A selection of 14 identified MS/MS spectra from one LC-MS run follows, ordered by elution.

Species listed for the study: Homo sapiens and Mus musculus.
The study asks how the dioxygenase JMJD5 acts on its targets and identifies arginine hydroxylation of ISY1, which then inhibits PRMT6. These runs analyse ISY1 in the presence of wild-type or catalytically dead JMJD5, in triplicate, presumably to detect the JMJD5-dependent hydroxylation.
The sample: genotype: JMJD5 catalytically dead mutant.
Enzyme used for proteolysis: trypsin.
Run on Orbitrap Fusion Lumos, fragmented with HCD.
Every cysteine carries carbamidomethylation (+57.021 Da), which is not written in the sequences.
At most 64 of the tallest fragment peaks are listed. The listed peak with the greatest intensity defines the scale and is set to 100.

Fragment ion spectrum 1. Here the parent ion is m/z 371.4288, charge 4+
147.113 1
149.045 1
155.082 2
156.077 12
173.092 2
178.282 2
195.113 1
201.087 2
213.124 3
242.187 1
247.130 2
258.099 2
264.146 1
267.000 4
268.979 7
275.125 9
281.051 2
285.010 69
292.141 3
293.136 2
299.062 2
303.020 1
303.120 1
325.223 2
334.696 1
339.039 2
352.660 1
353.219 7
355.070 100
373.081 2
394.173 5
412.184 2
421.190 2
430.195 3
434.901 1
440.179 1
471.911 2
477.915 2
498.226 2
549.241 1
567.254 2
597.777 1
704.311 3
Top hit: AEAQENGDHREVK
Confidence: probable, 90%
Calculated mass: 1481.6859 Da; Explained intensity: 3%; Neutral mass: 1481.686 Da
Peak identities: 147.11 [y1] | 173.09 [a2] | 201.09 [b2] | 334.70 [y5(2+)] | 597.78 [y10-NH3(2+)]

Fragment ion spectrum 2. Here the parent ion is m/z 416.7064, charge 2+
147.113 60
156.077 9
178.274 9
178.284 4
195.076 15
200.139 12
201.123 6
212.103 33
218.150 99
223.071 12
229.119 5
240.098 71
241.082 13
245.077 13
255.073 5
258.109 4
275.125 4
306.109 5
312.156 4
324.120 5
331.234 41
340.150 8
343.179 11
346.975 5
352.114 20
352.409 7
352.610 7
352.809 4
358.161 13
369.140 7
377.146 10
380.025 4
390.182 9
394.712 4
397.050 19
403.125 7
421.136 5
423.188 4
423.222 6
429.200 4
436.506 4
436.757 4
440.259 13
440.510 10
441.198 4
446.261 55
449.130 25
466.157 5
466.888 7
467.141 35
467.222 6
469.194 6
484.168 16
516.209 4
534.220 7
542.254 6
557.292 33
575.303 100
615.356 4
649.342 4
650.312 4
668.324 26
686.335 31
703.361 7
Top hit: EQEDLAK
Confidence: confident, 99%
Calculated mass: 831.3974 Da; Explained intensity: 61%; Neutral mass: 831.398 Da
Peak identities: 147.11 [y1] | 200.14 [y2-H2O] | 201.12 [y2-NH3] | 218.15 [y2] | 229.12 [int. DL] | 240.10 [b2-H2O] | 241.08 [b2-NH3] | 245.08 [int. ED] | 258.11 [b2] | 331.23 [y3] | 340.15 [int. EDL-H2O] | 343.18 [y6-H2O(2+)] | 358.16 [int. EDL] | 369.14 [b3-H2O] | 429.20 [int. EDLA] | 446.26 [y4] | 484.17 [b4-H2O] | 557.29 [y5-H2O] | 575.30 [y5] | 686.34 [y6-NH3] | 703.36 [y6]

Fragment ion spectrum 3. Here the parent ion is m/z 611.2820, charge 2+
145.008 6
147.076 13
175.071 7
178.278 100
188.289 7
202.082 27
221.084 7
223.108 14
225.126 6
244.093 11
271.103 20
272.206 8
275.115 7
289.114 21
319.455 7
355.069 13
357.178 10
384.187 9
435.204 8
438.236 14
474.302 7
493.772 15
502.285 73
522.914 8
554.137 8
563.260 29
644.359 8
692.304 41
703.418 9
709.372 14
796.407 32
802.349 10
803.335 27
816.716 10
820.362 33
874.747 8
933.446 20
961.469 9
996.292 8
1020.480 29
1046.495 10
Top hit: SNSLQEGACQK
Confidence: confident, 99%
Calculated mass: 1220.5456 Da; Explained intensity: 38%; Neutral mass: 1220.549 Da
Peak identities: 202.08 [b2] | 271.10 [b3-H2O] | 289.11 [b3] | 384.19 [b4-H2O] | 435.20 [y3] | 563.26 [y5] | 692.30 [y6] | 802.35 [y7-H2O] | 803.34 [y7-NH3] | 820.36 [y7] | 933.45 [y8] | 1020.48 [y9]

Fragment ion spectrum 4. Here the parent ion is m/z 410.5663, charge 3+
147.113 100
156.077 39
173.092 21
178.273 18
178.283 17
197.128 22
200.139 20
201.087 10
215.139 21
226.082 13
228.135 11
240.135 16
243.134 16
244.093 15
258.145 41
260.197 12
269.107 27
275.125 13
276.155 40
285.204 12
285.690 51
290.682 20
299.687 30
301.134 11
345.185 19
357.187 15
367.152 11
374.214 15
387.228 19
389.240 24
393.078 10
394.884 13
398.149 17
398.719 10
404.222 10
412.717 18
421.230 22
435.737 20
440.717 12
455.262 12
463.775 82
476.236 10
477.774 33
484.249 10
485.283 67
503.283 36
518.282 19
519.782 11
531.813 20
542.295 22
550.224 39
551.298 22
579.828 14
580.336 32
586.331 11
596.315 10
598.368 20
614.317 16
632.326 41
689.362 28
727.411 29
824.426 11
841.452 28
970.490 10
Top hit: AERKIENLEK
Confidence: confident, 99%
Calculated mass: 1228.6776 Da; Explained intensity: 52%; Neutral mass: 1228.677 Da
Peak identities: 147.11 [y1] | 173.09 [a2] | 200.14 [int. NL-CO] | 201.09 [b2] | 215.14 [int. IE-CO] | 226.08 [int. EN-H2O] | 228.14 [int. NL] | 243.13 [int. IE] | 244.09 [int. EN] | 258.15 [y2-H2O] | 276.16 [y2] | 285.20 [int. RK] | 290.68 [b5-H2O(2+)] | 299.69 [b5(2+)] | 357.19 [b3] | 389.24 [y3] | 412.72 [b7-NH3(2+)] | 421.23 [b7(2+)] | 477.77 [b8(2+)] | 485.28 [b4] | 503.28 [y4] | 542.30 [b9(2+)] | 579.83 [y9(2+)] | 598.37 [b5] | 614.32 [y5-H2O] | 632.33 [y5] | 727.41 [b6] | 824.43 [b7-NH3] | 841.45 [b7]

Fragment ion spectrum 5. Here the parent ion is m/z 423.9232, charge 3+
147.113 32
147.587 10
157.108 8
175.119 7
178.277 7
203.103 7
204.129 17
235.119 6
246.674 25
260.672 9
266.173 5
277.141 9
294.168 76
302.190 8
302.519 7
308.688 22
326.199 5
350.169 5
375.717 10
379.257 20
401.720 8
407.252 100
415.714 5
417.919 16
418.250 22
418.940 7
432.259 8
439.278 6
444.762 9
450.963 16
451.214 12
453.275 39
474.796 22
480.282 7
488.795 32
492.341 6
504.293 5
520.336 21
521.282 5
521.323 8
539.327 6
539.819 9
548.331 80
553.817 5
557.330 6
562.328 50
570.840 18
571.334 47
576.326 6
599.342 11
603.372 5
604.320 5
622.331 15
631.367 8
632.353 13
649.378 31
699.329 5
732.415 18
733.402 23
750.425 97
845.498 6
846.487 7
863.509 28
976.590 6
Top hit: RHLLTQRAFK
Confidence: confident, 99%
Calculated mass: 1268.7466 Da; Explained intensity: 73%; Neutral mass: 1268.748 Da
Peak identities: 147.11 [y1] | 147.59 [b2(2+)] | 204.13 [b3(2+)] | 260.67 [b4(2+)] | 266.17 [a2] | 277.14 [b2-NH3] | 294.17 [b2] | 302.19 [b5-H2O(2+)] | 375.72 [y6(2+)] | 379.26 [a3] | 407.25 [b3] | 417.92 [precursor-H2O(3+)] | 418.25 [precursor-NH3(3+)] | 432.26 [y7(2+)] | 444.76 [b7-NH3(2+)] | 453.28 [b7(2+)] | 480.28 [b8-NH3(2+)] | 488.80 [b8(2+)] | 492.34 [a4] | 504.29 [y4-NH3] | 520.34 [b4] | 521.32 [y4] | 548.33 [y9-H2O(2+)] | 553.82 [b9-NH3(2+)] | 557.33 [y9(2+)] | 562.33 [b9(2+)] | 603.37 [b5-H2O] | 632.35 [y5-NH3] | 649.38 [y5] | 732.42 [b6-NH3] | 733.40 [y6-NH3] | 750.43 [y6] | 845.50 [y7-H2O] | 846.49 [y7-NH3] | 863.51 [y7] | 976.59 [b8]

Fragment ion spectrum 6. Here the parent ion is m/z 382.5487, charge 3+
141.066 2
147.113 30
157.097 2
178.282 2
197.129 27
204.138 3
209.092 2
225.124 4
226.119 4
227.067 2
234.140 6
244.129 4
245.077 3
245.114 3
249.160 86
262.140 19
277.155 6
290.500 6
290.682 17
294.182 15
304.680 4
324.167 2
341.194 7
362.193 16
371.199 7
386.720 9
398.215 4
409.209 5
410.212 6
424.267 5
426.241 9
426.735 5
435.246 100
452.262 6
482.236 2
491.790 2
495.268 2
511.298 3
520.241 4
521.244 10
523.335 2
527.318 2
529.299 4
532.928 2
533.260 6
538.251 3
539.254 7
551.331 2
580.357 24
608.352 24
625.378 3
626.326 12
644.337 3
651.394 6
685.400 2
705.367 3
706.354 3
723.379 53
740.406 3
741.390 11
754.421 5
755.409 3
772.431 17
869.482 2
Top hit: YIPSRGPLDK
Confidence: confident, 99%
Calculated mass: 1144.6241 Da; Explained intensity: 55%; Neutral mass: 1144.624 Da
Peak identities: 147.11 [y1] | 244.13 [y2-H2O] | 245.11 [y2-NH3] | 249.16 [a2] | 262.14 [y2] | 277.16 [b2] | 290.50 [y8(3+)] | 341.19 [int. PSR] | 386.72 [y7(2+)] | 398.22 [int. PSRG] | 424.27 [int. RGPL] | 426.24 [y8-H2O(2+)] | 426.74 [y8-NH3(2+)] | 435.25 [y8(2+)] | 491.79 [y9(2+)] | 495.27 [int. PSRGP] | 529.30 [y5] | 608.35 [int. PSRGPL] | 685.40 [y6] | 754.42 [y7-H2O] | 755.41 [y7-NH3] | 772.43 [y7] | 869.48 [y8]

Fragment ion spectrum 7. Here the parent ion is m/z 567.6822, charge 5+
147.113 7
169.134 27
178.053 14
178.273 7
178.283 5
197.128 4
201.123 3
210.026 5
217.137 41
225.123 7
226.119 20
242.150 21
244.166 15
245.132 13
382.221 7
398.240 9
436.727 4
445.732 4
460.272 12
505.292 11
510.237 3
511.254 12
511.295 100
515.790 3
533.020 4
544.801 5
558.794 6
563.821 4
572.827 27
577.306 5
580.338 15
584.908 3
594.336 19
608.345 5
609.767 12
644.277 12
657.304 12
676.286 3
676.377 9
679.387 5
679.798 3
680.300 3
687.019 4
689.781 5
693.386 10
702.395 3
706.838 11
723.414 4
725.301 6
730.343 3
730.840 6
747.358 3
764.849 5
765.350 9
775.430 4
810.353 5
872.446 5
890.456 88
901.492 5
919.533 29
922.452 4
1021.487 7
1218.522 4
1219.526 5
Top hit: IQPVSWHHSGGTGDCAPQPVDHKVPK
Confidence: probable, 90%
Calculated mass: 2833.3718 Da; Explained intensity: 23%; Neutral mass: 2833.375 Da
Peak identities: 147.11 [y1] | 225.12 [b2-NH3] | 242.15 [b2] | 244.17 [y2] | 382.22 [y10(3+)] | 460.27 [y8(2+)] | 515.79 [y9-NH3(2+)] | 563.82 [y10-H2O(2+)] | 572.83 [y10(2+)] | 577.31 [int. PVDHK] | 608.35 [y11(2+)] | 676.38 [int. PVDHKV] | 723.41 [y6] | 730.34 [b14(2+)] | 730.84 [b14(2+) iso1] | 810.35 [b15(2+)] | 919.53 [y8]

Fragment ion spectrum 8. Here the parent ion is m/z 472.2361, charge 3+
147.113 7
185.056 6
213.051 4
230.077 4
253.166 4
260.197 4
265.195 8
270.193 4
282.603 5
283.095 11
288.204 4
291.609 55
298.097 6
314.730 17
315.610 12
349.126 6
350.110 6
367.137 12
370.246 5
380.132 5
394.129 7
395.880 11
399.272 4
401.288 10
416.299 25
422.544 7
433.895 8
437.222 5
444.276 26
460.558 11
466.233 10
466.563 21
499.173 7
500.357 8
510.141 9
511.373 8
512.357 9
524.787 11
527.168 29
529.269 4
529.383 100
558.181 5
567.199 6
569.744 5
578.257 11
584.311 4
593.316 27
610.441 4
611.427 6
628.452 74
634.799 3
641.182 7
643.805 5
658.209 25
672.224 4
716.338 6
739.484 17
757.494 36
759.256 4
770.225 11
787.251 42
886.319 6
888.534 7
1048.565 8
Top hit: DNHCMEVIRLK
Confidence: confident, 99%
Calculated mass: 1413.6857 Da; Explained intensity: 76%; Neutral mass: 1413.686 Da
Peak identities: 147.11 [y1] | 213.05 [b2-NH3] | 230.08 [b2] | 260.20 [y2] | 265.20 [y4(2+)] | 270.19 [int. IR] | 298.10 [int. HC] | 314.73 [y5(2+)] | 349.13 [b3-H2O] | 350.11 [b3-NH3] | 367.14 [b3] | 370.25 [y6-H2O(2+)] | 394.13 [b6(2+)] | 395.88 [y9(3+)] | 399.27 [y3-NH3] | 416.30 [y3] | 433.90 [y10(3+)] | 466.23 [precursor-H2O(3+)] | 466.56 [precursor-NH3(3+)] | 499.17 [a4] | 510.14 [b4-NH3] | 511.37 [y4-H2O] | 512.36 [y4-NH3] | 524.79 [y8(2+)] | 527.17 [b4] | 529.38 [y4] | 558.18 [int. HCME] | 569.74 [b9-NH3(2+)] | 578.26 [b9(2+)] | 584.31 [y9-H2O(2+)] | 593.32 [y9(2+)] | 611.43 [y5-NH3] | 628.45 [y5] | 634.80 [b10(2+)] | 641.18 [b5-NH3] | 658.21 [b5] | 739.48 [y6-H2O] | 757.49 [y6] | 759.26 [a6] | 770.23 [b6-NH3] | 787.25 [b6] | 886.32 [b7] | 888.53 [y7] | 1048.57 [y8]

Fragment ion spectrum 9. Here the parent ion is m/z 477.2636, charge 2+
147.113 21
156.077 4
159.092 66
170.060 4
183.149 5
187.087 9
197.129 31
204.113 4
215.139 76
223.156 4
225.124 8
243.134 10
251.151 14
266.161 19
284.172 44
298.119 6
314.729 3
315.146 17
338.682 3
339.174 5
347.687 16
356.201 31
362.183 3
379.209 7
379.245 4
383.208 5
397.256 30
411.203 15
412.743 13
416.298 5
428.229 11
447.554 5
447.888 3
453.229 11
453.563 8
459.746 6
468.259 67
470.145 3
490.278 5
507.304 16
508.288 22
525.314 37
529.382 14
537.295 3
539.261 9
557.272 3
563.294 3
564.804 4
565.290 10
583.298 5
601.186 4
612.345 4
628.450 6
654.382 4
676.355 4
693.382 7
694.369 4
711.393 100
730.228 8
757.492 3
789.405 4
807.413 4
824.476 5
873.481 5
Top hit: ELWQIHK
Confidence: confident, 99%
Calculated mass: 952.5131 Da; Explained intensity: 78%; Neutral mass: 952.513 Da
Peak identities: 147.11 [y1] | 159.09 [imm(W)] | 215.14 [a2] | 223.16 [int. IH-CO] | 225.12 [b2-H2O] | 243.13 [b2] | 251.15 [int. IH] | 266.16 [y2-H2O] | 284.17 [y2] | 315.15 [int. WQ] | 347.69 [y5-NH3(2+)] | 356.20 [y5(2+)] | 379.21 [int. QIH] | 379.25 [y3-H2O] | 397.26 [y3] | 411.20 [b3-H2O] | 412.74 [y6(2+)] | 428.23 [int. LWQ] | 468.26 [precursor-H2O(2+)] | 507.30 [y4-H2O] | 508.29 [y4-NH3] | 525.31 [y4] | 539.26 [b4-H2O] | 557.27 [b4] | 565.29 [int. WQIH] | 694.37 [y5-NH3] | 711.39 [y5] | 789.41 [b6-H2O] | 807.41 [b6] | 824.48 [y6]

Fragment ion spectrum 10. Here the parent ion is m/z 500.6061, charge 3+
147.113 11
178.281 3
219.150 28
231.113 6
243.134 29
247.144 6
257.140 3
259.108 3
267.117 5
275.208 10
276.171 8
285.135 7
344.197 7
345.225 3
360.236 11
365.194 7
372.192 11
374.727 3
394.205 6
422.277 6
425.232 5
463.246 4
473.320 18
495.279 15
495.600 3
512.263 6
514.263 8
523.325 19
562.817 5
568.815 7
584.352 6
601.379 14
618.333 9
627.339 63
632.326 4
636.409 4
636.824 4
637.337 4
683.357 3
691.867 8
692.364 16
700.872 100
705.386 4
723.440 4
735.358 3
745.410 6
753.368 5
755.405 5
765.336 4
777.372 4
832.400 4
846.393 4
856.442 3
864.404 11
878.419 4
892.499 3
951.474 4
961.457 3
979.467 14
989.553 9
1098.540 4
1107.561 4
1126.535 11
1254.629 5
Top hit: VFERMNSLTFKK
Confidence: confident, 99%
Calculated mass: 1498.7966 Da; Explained intensity: 51%; Neutral mass: 1498.796 Da
Peak identities: 147.11 [y1] | 219.15 [a2] | 247.14 [b2] | 275.21 [y2] | 276.17 [int. FK] | 422.28 [y3] | 523.33 [y4] | 562.82 [y9(2+)] | 618.33 [y10-H2O(2+)] | 627.34 [y10(2+)] | 636.41 [y5] | 691.87 [y11-H2O(2+)] | 692.36 [y11-NH3(2+)] | 700.87 [y11(2+)] | 723.44 [y6] | 777.37 [b6] | 846.39 [b7-H2O] | 864.40 [b7]

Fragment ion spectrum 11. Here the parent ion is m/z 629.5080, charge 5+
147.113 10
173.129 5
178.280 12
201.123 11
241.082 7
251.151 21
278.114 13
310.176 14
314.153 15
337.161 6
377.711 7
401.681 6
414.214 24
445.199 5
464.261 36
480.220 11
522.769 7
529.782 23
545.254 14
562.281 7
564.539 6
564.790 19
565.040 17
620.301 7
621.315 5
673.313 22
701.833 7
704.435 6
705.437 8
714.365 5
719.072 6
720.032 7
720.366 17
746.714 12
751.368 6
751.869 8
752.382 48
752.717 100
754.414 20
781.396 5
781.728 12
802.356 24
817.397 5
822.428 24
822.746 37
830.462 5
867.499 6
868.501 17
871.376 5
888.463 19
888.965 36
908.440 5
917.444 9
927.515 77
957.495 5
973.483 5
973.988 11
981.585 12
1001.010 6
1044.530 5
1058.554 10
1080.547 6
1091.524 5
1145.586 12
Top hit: LHYMQESPGTSHPMLRFDYVPSFLYK
Confidence: probable, 90%
Calculated mass: 3142.5045 Da; Explained intensity: 46%; Neutral mass: 3142.504 Da
Peak identities: 147.11 [y1] | 251.15 [b2] | 310.18 [y2] | 337.16 [b5(2+)] | 377.71 [y6(2+)] | 401.68 [b6(2+)] | 414.21 [b3] | 445.20 [b7(2+)] | 480.22 [int. PGTSH] | 545.25 [b4] | 673.31 [b5] | 720.03 [y18(3+)] | 720.37 [y18(3+) iso1] | 752.38 [y19(3+)] | 752.72 [y19(3+) iso1] | 754.41 [y6] | 781.40 [y20(3+)] | 781.73 [y20(3+) iso1] | 802.36 [b6] | 871.38 [b7-H2O] | 888.46 [y14(2+)] | 888.97 [y14(2+) iso1]

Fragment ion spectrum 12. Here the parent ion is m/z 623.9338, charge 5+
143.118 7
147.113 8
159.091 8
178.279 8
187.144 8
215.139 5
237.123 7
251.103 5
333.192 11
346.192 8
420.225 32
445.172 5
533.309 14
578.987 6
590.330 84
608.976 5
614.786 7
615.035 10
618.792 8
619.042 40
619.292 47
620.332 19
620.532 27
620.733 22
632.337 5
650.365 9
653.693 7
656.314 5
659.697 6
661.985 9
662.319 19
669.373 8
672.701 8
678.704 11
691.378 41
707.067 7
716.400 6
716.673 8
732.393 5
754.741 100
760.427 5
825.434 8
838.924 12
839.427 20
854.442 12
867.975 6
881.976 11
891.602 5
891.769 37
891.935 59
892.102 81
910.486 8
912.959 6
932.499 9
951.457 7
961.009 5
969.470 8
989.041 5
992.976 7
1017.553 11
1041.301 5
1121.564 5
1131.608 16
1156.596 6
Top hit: IWTDRPERPCKPLLTLGLDYTGISWK
Confidence: confident, 99%
Calculated mass: 3114.6325 Da; Explained intensity: 50%; Neutral mass: 3114.633 Da
Peak identities: 147.11 [y1] | 159.09 [imm(W)] | 187.14 [int. LT-CO] | 215.14 [int. LT] | 333.19 [y2] | 346.19 [y6(2+)] | 420.23 [y3] | 533.31 [y4] | 590.33 [y5] | 620.33 [precursor-H2O(5+)] | 620.53 [precursor-NH3(5+)] | 620.73 [precursor-NH3(5+) iso1] | 656.31 [b10(2+)] | 659.70 [b16(3+)] | 678.70 [b17(3+)] | 691.38 [y6] | 716.40 [b18(3+)] | 754.74 [b19(3+)] | 825.43 [b13(2+)] | 854.44 [y7] | 881.98 [b14(2+)] | 932.50 [b15(2+)] | 951.46 [y8-H2O] | 969.47 [y8] | 989.04 [b16(2+)] | 1017.55 [b17(2+)] | 1121.56 [y10-H2O] | 1131.61 [b19(2+)]

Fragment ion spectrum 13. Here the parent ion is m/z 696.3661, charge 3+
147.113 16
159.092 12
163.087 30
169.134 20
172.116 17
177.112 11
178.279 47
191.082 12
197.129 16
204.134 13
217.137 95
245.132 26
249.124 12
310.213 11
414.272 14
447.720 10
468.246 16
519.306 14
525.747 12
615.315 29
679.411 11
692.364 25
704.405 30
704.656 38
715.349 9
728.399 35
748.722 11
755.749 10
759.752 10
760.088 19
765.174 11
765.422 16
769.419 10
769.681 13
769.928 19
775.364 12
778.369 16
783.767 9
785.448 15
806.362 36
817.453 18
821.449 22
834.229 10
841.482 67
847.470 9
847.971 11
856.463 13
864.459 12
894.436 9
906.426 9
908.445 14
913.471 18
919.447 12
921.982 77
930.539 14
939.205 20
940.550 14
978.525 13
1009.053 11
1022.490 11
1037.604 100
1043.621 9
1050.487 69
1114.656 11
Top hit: MIMERNFQPVIIFSFSK
Confidence: confident, 99%
Calculated mass: 2086.0744 Da; Explained intensity: 50%; Neutral mass: 2086.076 Da
Peak identities: 147.11 [y1] | 169.13 [int. PV-CO] | 197.13 [int. PV] | 217.14 [a2] | 245.13 [b2] | 310.21 [int. PVI] | 468.25 [y4] | 519.31 [y9(2+)] | 525.75 [b8(2+)] | 615.32 [y5] | 728.40 [y6] | 775.36 [b6] | 841.48 [y7] | 856.46 [y14(2+)] | 913.47 [y15-NH3(2+)] | 921.98 [y15(2+)] | 940.55 [y8] | 978.53 [y16(2+)] | 1022.49 [a8] | 1037.60 [y9] | 1050.49 [b8]

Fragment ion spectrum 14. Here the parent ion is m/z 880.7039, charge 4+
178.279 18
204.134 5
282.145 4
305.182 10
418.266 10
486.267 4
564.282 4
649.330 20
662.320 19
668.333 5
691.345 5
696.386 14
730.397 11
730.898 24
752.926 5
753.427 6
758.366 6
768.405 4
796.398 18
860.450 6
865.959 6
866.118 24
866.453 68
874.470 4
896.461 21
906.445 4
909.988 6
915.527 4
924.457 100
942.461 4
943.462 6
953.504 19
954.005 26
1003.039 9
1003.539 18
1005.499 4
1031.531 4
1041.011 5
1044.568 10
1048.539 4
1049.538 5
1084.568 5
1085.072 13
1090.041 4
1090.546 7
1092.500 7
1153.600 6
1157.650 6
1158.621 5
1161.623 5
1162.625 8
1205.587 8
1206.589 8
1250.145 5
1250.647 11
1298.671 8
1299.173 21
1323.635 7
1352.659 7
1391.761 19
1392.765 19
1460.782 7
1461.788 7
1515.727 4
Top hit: ERSIYFQPPSFYVSAQDLPHIENGGVAVLTGK
Confidence: confident, 99%
Calculated mass: 3518.7834 Da; Explained intensity: 74%; Neutral mass: 3518.786 Da
Peak identities: 204.13 [y2] | 282.15 [int. PPS] | 305.18 [y3] | 418.27 [y4] | 486.27 [b4] | 649.33 [b5] | 691.35 [int. PPSFYV] | 696.39 [y14(2+)] | 752.93 [y15(2+)] | 753.43 [y15(2+) iso1] | 758.37 [b12(2+)] | 768.41 [a6] | 796.40 [b6] | 865.96 [y17-NH3(2+)] | 866.12 [y25(3+)] | 866.45 [y25(3+) iso1] | 874.47 [y17(2+)] | 896.46 [a7] | 906.45 [b7-H2O] | 909.99 [y18(2+)] | 915.53 [y10] | 924.46 [b7] | 953.50 [y19(2+)] | 954.01 [y19(2+) iso1] | 1003.04 [y20(2+)] | 1003.54 [y20(2+) iso1] | 1044.57 [y11] | 1084.57 [y21(2+)] | 1157.65 [y12] | 1205.59 [b10] | 1206.59 [b10 iso1] | 1250.15 [y24(2+)] | 1250.65 [y24(2+) iso1] | 1298.67 [y25(2+)] | 1299.17 [y25(2+) iso1] | 1352.66 [b11] | 1391.76 [y14] | 1392.77 [y14 iso1] | 1515.73 [b12]